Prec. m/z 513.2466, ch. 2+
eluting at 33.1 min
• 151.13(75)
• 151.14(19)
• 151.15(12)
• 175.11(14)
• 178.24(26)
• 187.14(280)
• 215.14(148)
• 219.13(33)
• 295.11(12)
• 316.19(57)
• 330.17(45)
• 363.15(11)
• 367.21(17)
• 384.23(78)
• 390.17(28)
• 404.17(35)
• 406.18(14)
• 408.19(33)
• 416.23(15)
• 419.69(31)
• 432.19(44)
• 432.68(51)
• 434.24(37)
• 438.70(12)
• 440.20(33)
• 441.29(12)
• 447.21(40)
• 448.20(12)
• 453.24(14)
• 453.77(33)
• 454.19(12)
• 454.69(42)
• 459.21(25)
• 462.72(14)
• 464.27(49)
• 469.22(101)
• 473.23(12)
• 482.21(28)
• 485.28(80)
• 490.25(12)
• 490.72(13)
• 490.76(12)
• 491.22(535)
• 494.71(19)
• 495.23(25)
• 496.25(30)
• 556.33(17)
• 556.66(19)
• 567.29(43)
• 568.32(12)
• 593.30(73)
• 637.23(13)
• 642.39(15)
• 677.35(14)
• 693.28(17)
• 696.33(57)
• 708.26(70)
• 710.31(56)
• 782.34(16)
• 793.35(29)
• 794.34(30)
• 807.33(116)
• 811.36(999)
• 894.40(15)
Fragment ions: 219.13 [y2] | 316.19 [y3] | 453.24 [y4] | 567.29 [y5] | 696.33 [y6] | 811.36 [y7] | 406.18 [y7++] | 462.72 [y8++] | 215.14 [b2] | 330.17 [b3] | 459.21 [b4] | 710.31 [b6] | 793.35 [y7-H2O] | 693.28 [b6-NH3] | 438.70 [b8-H2O++] | 187.14 [a2]
Best candidate: TLDENHPSI
ID confidence: 99%
Modified residues: none | Formula: C43H68N12O17 | Mass error: -3.8 ppm | Intensity explained: 47% | Bonds covered: 7 of 8 | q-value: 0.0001 | Protein: Spermatogenesis-associated protein 7 (SPATA7, Q9P0W8) | Taxon: Homo sapiens | Order taken from the database: S8-I9

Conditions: Sample from Homo sapiens. HLA class I immunoaffinity purification with pan-HLA antibody W6/32 from CD34-enriched progenitor cells; peptides separated on 25 cm PepMap nano-LC column, 90 min gradient, Orbitrap Fusion Lumos, data-dependent top-speed CID, m/z 400–650. Recorded for this sample: material: CD34-enriched hematopoietic progenitor cells from mobilized blood; clinical group: benign (no hematological malignancy); extract: HLA class I peptides (W6/32 immunoaffinity); method: nano-LC-MS/MS, Orbitrap Fusion Lumos, CID, positive. Prep note: protease digestion skipped. Note that fragmentation was by CID.